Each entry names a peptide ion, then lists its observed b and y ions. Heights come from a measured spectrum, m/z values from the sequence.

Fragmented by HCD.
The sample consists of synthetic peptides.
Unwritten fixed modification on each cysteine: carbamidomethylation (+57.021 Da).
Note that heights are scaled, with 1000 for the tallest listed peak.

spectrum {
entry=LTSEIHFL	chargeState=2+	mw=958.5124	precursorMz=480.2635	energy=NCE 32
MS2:
132.102 <490> "y1"
215.139 <410> "b2"
279.170 <180> "y2"
341.182 <20> "b6^2"
414.716 <10> "b7^2"
416.229 <1000> "y3"
431.214 <60> "b4"
529.313 <250> "y4"
658.356 <100> "y5"
681.357 <20> "b6"
745.388 <680> "y6"
828.425 <70> "b7"
846.436 <450> "y7"
}

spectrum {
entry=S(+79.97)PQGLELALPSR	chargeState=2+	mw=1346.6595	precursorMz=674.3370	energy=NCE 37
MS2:
175.119 <190> "y1"
262.151 <20> "y2"
265.058 <30> "b2"
359.204 <460> "y3"
393.117 <70> "b3"
450.138 <40> "b4"
472.288 <200> "y4"
543.325 <290> "y5"
656.409 <360> "y6"
785.452 <380> "y7"
898.536 <210> "y8"
955.557 <1000> "y9"
1083.616 <80> "y10"
}

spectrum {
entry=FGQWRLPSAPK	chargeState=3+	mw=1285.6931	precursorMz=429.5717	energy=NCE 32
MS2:
147.113 <200> "y1"
205.097 <120> "b2"
244.166 <1000> "y2"
250.147 <40> "y5^2"
315.203 <90> "y3"
333.156 <30> "b3"
338.172 <30> "b5^2"
384.740 <30> "y7^2"
402.235 <60> "y4"
477.780 <150> "y8^2"
499.287 <120> "y5"
541.809 <90> "y9^2"
570.320 <560> "y10^2"
612.372 <30> "y6"
675.336 <40> "b5"
788.420 <10> "b6"
954.552 <40> "y8"
}

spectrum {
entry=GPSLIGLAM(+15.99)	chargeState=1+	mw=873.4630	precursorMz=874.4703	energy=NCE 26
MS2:
166.053 <160> "y1"
237.090 <330> "y2"
242.114 <60> "b3"
350.174 <120> "y3"
355.198 <290> "b4"
407.196 <860> "y4"
468.282 <600> "b5"
520.280 <600> "y5"
525.303 <450> "b6"
633.364 <180> "y6"
638.387 <1000> "b7"
709.424 <830> "b8"
720.396 <40> "y7"
817.449 <20> "y8"
}

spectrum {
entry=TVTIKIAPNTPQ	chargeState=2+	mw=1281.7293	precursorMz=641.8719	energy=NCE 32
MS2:
147.076 <110> "y1"
201.123 <100> "b2"
244.129 <1000> "y2"
302.171 <90> "b3"
345.177 <70> "y3"
415.255 <30> "b4"
543.350 <30> "b5"
556.273 <130> "y5"
627.310 <40> "y6"
656.434 <110> "b6"
727.471 <180> "b7"
868.489 <30> "y8"
938.567 <30> "b9"
981.573 <20> "y9"
1039.615 <70> "b10"
1082.620 <70> "y10"
}

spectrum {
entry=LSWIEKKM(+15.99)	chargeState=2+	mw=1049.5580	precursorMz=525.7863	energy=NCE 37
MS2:
166.053 <890> "y1"
201.123 <320> "b2"
294.148 <710> "y2"
332.689 <60> "y5^2"
387.203 <160> "b3"
422.243 <590> "y3"
425.728 <200> "y6^2"
469.244 <190> "y7^2"
551.286 <900> "y4"
664.370 <1000> "y5"
757.424 <40> "b6"
850.449 <210> "y6"
937.481 <190> "y7"
}